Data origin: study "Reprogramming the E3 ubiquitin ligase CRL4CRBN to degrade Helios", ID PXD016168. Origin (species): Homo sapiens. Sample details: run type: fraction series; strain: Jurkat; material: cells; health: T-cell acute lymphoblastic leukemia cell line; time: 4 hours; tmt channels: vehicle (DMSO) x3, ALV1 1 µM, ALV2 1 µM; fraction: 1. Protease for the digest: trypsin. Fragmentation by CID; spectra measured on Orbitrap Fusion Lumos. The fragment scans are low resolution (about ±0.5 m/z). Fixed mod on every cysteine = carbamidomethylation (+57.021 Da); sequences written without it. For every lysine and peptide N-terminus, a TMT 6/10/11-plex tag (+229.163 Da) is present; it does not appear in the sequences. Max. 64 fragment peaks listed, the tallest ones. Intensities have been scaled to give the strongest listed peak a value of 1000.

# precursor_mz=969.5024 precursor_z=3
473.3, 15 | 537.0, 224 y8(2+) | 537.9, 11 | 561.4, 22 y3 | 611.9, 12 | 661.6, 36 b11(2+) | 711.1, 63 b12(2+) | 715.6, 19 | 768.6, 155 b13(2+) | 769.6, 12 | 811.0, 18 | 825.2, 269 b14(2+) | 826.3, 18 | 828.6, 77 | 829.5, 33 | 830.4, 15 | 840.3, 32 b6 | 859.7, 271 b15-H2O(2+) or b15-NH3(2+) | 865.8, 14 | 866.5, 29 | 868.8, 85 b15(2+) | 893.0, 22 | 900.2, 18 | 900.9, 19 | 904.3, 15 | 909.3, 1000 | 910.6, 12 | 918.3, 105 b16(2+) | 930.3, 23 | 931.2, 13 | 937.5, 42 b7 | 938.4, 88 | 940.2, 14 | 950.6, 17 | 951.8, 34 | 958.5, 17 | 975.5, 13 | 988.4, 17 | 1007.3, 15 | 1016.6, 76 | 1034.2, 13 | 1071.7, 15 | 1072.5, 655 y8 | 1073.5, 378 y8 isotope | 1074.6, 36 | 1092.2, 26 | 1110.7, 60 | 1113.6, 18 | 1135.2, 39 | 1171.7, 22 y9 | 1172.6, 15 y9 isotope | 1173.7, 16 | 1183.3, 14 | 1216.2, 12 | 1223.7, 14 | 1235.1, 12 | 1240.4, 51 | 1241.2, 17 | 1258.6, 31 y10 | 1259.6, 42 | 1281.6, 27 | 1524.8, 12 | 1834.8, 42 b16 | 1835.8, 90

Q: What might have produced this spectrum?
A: AAHDESPGNNVVDISVPPTTDGQK
Reliability: 0.99

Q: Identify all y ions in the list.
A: y3, y8, y9 and y10.

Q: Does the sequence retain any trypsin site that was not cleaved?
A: It has none.

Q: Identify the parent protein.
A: Ras-related protein Rab-11B (RAB11B, Q15907), residues 185 to 208.

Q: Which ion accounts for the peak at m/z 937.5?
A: Ion b7 is the peak at m/z 937.5: the first 7 residues (AAHDESP), charge 1+.